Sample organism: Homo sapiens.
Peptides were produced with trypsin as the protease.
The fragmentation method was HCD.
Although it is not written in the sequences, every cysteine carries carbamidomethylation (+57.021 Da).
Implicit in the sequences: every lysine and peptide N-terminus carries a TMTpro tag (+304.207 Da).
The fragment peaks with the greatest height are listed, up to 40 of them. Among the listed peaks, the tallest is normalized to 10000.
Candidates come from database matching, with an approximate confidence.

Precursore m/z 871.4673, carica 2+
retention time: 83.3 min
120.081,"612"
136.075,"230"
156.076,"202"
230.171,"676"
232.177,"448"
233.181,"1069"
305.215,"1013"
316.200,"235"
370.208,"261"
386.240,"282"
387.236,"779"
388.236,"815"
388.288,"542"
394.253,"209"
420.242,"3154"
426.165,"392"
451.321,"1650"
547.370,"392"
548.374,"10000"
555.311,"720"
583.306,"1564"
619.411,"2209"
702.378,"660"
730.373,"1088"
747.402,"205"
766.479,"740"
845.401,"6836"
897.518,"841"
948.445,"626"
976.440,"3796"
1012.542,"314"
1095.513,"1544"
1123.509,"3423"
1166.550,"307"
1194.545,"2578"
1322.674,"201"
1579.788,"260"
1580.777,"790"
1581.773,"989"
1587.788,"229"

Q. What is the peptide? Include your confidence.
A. DYFDMFAPK
Estimated confidence: high, 90%

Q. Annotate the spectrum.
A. y1 (451.321); y2 (548.374); y3 (619.411); y4 (766.479); y5 (897.518); y6 (1012.542); y8 (1322.674); b1 (420.242); b2 (583.306); b3 (730.373); b4 (845.401); b5 (976.440); b6 (1123.509); b7 (1194.545); a2 (555.311); a3 (702.378); a5 (948.445); a6 (1095.513); a7 (1166.550); internal-YFD (426.165); imm F (120.081); imm Y (136.075); tag ion (305.215)

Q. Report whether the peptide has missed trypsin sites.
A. None present.

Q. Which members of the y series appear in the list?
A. y1, y2, y3, y4, y5, y6 and y8.

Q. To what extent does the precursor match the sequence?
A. theoretical_mz=871.4594; error=+9.1 ppm.